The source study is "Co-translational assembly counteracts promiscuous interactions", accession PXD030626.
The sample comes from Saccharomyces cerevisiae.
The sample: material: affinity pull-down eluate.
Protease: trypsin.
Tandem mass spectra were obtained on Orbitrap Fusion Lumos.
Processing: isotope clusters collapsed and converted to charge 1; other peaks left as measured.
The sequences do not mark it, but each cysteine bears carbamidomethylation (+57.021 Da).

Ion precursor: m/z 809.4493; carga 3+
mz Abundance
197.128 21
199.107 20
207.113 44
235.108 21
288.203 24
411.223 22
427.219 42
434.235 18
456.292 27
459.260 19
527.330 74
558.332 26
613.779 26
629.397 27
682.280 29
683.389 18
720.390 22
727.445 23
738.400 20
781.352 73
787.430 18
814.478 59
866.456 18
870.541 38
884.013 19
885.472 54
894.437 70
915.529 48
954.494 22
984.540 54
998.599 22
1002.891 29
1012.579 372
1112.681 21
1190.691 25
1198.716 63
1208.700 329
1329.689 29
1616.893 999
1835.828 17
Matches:
- SFPSLEPLTFVPVPTSTVAAPLR (prob. 90%)
PTMs: none
Molecular formula: C114H180N26O32
Theoretical neutral mass: 2425.3257 Da
Mass error: +0.2 ppm
Matched intensity: 40%
Backbone bonds with an ion: 9 of 22
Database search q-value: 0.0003
Organism: Saccharomyces cerevisiae
Neutral mass: 2425.326 Da
Assignments:
1012.579,y(10)
1208.700,y(12)
527.330,y(5)
814.478,y(8)
915.529,y(9)
207.113,a(2)
427.219,int PSLE
456.292,y(4)
558.332,int PLTFV
1190.691,y(12)-H2O
288.203,y(2)
727.445,y(7)
954.494,b(9)-H2O
235.108,b(2)
459.260,int PLTF